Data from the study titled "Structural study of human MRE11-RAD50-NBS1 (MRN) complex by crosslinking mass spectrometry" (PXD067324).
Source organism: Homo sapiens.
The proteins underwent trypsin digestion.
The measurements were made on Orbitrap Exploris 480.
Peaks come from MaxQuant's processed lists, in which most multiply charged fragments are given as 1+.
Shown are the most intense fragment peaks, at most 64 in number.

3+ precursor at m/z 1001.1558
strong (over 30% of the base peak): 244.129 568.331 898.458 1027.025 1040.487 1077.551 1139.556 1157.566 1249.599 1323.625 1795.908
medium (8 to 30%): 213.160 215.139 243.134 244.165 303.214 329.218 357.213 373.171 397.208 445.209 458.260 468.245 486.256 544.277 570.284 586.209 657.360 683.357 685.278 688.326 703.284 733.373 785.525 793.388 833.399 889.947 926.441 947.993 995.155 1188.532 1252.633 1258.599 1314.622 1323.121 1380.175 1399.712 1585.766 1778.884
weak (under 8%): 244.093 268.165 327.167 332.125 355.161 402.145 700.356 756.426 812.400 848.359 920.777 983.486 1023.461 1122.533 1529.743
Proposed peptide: SGVLEW[Oxidation]C[Carbamidomethyl]TGTVPIGEFLVNNEDGAHKR - good
Elemental formula: C130H201N37O43S
Precursor mass error: +1.9 ppm
Intensity explained: 86%
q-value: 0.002
Protein match: Serine-protein kinase ATM (ATM, Q13315)
Location: 2764-2790
Species: Homo sapiens
Observed mass: 3000.446 Da
Order taken from the database: S1-V3, G9-T10, P12-I13, G14-E15, G23-H25, K26-R27
Fragment ions: internal VL = 213.160; internal LE-CO = 215.139; internal LE = 243.134; internal NE = 244.093; b3 = 244.129; internal PIG = 268.165; y2 = 303.214; a4 = 329.218; internal EW[Oxidation] = 332.125; b4 = 357.213; internal PIGE = 397.208; internal LEW[Oxidation] = 445.209; a5 = 458.260; b5-H2O = 468.245; b5 = 486.256; internal VLEW[Oxidation] = 544.277; y5 = 568.331; y10 2+ = 570.284; internal PIGEFL = 657.360; y6 = 683.357; b6 = 688.326; y12 2+ = 700.356; y14 2+ = 793.388; y7 = 812.400; b7 = 848.359; y16-NH3 2+ = 889.947; y16 2+ = 898.458; y8 = 926.441; y17 2+ = 947.993; parent-H2O 3+ = 995.155; y9-NH3 = 1023.461; y19 2+ = 1027.025; y9 = 1040.487; y20 2+ = 1077.551; y10-NH3 = 1122.533; y10 = 1139.556; y21 2+ = 1157.566; b11-H2O = 1188.532; y22-H2O 2+ = 1249.599; y11 = 1252.633; y22 2+ = 1258.599; y23 2+ = 1323.121; y23 2+ 13C = 1323.625; y12 = 1399.712; y14 = 1585.766; y16-NH3 = 1778.884; y16 = 1795.908